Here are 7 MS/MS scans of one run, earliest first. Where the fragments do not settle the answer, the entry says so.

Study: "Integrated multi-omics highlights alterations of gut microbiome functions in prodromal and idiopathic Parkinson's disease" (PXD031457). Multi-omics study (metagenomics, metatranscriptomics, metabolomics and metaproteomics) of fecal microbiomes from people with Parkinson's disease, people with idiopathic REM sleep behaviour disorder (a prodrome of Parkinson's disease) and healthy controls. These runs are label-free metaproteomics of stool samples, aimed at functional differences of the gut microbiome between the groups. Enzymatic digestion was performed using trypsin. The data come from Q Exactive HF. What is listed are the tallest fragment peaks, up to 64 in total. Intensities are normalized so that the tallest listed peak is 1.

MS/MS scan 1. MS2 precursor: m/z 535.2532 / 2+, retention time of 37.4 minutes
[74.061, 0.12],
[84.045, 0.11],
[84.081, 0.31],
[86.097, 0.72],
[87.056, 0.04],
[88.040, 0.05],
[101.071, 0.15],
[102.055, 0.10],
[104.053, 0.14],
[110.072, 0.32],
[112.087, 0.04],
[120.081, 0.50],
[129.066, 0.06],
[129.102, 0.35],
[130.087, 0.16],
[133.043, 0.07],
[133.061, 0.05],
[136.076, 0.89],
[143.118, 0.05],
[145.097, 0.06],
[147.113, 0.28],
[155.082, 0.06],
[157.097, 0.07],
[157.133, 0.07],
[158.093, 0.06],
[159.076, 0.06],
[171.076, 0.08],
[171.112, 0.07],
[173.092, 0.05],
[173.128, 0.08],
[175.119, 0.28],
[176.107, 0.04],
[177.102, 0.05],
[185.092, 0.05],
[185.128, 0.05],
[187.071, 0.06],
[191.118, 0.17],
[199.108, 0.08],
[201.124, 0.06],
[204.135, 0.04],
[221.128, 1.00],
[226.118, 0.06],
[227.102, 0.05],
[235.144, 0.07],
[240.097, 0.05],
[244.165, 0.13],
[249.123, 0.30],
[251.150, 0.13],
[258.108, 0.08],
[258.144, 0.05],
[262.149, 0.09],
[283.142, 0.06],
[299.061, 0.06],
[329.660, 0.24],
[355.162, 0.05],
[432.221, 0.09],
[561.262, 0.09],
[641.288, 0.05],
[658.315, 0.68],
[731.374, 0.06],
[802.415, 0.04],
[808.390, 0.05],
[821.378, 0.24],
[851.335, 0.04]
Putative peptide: TFYPEQER (leaning, 75%)
Identified fragments: a1 at 74.06 | E-H2O immonium at 84.05 | Q immonium at 101.07 | E immonium at 102.06 | R-NH3 immonium at 112.09 | F immonium at 120.08 | Y immonium at 136.08 | y1-NH3 at 158.09 | y1 at 175.12 | internal PE-CO at 199.11 | a2 at 221.13 | internal PE at 227.10 | internal EQ-H2O at 240.10 | b2 at 249.12 | internal EQ at 258.11 | y5 2+ at 329.66 | internal PEQ at 355.16 | y3 at 432.22 | y4 at 561.26 | y5-NH3 at 641.29 | y5 at 658.32 | y6 at 821.38

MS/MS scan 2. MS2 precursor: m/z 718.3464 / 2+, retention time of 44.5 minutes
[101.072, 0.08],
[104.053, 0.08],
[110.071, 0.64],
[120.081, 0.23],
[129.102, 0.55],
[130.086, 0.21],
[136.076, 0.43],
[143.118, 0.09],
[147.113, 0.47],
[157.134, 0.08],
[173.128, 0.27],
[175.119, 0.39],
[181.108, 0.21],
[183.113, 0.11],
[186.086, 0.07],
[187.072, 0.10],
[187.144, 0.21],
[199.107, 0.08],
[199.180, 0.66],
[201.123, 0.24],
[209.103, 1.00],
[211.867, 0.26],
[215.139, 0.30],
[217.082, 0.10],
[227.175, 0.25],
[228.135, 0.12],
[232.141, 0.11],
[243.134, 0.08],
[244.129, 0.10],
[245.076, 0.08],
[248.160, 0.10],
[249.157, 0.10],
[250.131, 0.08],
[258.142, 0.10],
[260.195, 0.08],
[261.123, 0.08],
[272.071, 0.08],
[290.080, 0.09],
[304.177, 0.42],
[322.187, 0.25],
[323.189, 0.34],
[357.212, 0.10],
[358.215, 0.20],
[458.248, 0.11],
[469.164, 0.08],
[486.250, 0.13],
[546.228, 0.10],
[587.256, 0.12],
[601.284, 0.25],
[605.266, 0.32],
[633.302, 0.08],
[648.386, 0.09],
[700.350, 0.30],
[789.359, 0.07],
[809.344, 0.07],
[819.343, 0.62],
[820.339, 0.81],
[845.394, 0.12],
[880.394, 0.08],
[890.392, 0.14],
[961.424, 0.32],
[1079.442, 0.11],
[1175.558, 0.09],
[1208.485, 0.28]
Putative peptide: no confident match

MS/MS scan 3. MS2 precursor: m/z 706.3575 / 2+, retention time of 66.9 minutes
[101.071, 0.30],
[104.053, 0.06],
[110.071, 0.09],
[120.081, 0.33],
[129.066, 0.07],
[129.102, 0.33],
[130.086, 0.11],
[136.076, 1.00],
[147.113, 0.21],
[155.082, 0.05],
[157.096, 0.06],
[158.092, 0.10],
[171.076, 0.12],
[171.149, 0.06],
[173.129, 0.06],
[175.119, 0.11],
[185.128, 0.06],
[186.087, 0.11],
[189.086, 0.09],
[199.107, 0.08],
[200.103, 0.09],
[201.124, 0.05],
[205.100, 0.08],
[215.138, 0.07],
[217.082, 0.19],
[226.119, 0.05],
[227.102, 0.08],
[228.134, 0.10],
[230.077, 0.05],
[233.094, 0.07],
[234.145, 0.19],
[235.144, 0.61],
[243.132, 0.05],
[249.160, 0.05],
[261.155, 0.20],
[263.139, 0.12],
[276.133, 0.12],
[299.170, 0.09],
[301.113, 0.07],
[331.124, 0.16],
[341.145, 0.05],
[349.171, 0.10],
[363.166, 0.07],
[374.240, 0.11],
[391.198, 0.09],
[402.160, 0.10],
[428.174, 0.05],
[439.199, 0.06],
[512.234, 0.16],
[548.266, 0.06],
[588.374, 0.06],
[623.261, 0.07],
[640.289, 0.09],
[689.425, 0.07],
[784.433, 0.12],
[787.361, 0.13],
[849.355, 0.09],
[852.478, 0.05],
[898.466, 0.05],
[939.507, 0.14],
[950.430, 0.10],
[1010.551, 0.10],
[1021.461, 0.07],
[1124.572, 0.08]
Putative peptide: TDNAASYTSLLKQ (fairly confident, 95%)
Precursor mass error: +1.0 ppm; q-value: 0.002
Identified fragments: Q immonium at 101.07 | y1-H2O at 129.07 | Y immonium at 136.08 | a2 at 189.09 | b2 at 217.08 | internal DNA at 301.11 | b3 at 331.12 | b4 at 402.16 | y5 at 588.37 | y6 at 689.43 | y7 at 852.48 | y8 at 939.51 | y9 at 1010.55

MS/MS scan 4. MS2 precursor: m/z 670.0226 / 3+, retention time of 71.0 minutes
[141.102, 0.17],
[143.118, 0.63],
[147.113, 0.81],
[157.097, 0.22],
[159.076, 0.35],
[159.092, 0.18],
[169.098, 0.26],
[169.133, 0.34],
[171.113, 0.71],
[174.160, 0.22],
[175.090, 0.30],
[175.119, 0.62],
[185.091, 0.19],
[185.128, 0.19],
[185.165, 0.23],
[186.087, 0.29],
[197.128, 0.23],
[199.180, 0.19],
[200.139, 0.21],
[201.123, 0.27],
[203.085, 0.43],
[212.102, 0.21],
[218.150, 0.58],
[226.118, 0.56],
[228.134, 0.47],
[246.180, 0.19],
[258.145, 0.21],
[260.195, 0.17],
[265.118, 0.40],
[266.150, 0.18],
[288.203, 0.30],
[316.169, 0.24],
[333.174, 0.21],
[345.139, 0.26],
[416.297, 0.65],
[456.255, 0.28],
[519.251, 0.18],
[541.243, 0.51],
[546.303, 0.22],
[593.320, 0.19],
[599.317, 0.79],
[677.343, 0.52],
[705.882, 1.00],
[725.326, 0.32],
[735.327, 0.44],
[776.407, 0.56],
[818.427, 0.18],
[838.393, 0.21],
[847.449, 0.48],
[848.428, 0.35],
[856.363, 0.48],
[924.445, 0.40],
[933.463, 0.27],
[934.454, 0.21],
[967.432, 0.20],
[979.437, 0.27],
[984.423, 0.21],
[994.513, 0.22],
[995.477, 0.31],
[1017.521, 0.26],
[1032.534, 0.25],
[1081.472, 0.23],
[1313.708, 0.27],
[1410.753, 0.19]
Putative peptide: GIGAGAGNPPALVDETADVRK (fairly confident, 90%)
Precursor mass error: +3.7 ppm; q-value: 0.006
Identified fragments: a2 at 143.12 | y1 at 147.11 | b2 at 171.11 | internal GAG at 186.09 | a3 at 200.14 | b3 at 228.13 | internal PPA at 266.15 | y13 2+ at 705.88 | y8 at 933.46 | y9 at 1032.53 | y12 at 1313.71 | y13 at 1410.75

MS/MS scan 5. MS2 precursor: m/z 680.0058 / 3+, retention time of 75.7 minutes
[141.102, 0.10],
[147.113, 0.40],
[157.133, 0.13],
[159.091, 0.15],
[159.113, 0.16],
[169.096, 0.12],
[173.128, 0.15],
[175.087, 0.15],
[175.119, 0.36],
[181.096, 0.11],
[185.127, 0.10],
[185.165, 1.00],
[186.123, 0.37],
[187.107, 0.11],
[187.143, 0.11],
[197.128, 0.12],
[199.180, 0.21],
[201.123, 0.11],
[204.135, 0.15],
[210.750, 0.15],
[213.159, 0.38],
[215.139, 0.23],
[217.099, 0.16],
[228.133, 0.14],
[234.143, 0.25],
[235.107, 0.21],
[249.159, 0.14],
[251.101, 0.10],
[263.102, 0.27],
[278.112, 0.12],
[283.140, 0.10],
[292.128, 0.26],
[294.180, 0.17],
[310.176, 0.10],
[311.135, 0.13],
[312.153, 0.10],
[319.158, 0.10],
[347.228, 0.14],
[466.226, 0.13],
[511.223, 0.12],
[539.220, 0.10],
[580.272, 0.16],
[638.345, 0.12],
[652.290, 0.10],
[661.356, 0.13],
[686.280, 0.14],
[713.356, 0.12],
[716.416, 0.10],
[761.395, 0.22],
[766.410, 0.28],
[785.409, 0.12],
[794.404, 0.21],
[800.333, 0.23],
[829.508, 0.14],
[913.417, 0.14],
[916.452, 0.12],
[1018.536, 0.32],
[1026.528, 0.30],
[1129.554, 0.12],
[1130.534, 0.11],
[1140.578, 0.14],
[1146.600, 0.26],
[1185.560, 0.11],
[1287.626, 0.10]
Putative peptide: VLADNTHFNPYGAYQISK (confident, 98%)
Precursor mass error: -0.0 ppm; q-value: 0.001
Identified fragments: y1 at 147.11 | a2 at 185.17 | b2 at 213.16 | y2 at 234.14 | internal YGA at 292.13 | y3 at 347.23 | y5 at 638.35 | y7 at 766.41 | y16 2+ at 913.42 | y9 at 1026.53 | y10 at 1140.58 | y11 at 1287.63

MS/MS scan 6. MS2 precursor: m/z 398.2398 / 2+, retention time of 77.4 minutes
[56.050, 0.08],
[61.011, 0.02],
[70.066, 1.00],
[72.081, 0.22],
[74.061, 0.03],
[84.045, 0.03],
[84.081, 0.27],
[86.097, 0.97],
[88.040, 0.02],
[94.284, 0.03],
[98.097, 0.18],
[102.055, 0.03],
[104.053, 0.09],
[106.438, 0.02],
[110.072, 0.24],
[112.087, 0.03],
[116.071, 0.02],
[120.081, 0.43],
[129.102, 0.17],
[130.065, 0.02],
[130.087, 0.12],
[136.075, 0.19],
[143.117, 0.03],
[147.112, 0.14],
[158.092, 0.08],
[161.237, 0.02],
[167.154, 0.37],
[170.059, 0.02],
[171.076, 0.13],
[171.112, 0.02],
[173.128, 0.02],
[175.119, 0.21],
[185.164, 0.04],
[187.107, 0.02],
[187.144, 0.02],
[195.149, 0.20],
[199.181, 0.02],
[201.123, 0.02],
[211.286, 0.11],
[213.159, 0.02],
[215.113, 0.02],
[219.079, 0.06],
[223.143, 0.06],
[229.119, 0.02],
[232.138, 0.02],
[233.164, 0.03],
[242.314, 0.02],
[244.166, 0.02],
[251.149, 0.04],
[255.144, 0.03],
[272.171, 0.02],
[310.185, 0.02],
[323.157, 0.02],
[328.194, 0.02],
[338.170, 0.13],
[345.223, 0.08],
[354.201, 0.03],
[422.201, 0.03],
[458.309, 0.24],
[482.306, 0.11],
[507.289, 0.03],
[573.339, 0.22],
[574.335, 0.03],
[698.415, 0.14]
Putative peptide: not identified

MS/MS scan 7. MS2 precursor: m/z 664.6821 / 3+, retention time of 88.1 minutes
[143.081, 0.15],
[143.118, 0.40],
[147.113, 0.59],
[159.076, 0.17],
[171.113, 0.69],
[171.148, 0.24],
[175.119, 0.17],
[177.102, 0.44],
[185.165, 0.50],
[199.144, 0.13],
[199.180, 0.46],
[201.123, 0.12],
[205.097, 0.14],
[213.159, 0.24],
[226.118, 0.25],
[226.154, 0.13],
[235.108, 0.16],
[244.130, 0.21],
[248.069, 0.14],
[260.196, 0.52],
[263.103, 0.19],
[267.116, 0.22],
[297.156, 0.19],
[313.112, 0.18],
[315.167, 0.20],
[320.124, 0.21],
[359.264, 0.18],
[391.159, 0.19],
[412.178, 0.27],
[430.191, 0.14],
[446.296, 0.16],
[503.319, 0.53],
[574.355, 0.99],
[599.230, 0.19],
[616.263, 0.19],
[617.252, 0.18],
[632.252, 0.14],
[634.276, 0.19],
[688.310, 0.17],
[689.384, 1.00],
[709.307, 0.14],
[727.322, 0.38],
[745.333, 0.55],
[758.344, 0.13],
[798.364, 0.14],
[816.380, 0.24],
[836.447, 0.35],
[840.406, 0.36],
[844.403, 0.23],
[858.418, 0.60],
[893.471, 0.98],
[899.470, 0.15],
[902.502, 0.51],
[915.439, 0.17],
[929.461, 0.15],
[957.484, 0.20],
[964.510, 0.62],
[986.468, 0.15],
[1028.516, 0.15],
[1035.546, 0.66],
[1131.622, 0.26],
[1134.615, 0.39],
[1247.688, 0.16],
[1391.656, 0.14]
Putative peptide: unassigned